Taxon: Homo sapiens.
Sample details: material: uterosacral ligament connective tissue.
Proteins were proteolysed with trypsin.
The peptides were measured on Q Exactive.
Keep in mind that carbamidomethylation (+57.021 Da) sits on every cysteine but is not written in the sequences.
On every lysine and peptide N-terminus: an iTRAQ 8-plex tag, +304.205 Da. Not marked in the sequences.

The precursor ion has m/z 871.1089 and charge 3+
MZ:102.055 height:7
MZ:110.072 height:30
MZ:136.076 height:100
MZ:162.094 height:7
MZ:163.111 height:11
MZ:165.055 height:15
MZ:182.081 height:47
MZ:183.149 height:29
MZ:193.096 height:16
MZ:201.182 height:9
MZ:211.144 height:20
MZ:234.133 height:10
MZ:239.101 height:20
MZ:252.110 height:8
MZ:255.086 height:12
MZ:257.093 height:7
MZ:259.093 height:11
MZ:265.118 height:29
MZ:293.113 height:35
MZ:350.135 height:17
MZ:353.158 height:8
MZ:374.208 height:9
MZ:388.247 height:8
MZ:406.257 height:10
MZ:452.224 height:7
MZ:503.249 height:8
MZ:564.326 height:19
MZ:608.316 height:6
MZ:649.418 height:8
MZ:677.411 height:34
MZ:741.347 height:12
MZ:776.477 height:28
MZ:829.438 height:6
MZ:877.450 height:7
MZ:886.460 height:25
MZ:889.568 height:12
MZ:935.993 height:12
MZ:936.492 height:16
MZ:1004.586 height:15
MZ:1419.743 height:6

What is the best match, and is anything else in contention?
TTGIVLDSGDGVTHNVPIYEGY
How sure: secure

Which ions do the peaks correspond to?
102.055 imm E; 110.072 imm H; 136.076 imm Y; 182.081 y1; 183.149 int PI-CO; 211.144 int PI; 239.101 y2; 252.110 int HN; 265.118 int YE-CO; 293.113 int YE; 350.135 y3-H2O; 353.158 int THN; 374.208 int PIY; 406.257 b1; 452.224 int VTHN; 503.249 int PIYE; 564.326 b3; 649.418 a4; 677.411 b4; 741.347 y6; 776.477 b5; 829.438 b14 2+; 877.450 b15-H2O 2+; 886.460 b15 2+; 889.568 b6; 935.993 b16 2+; 936.492 b16 2+ isotope; 1004.586 b7; 1419.743 b12

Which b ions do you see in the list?
b1, b3, b4, b5, b6, b7, b12, b14, b15 and b16.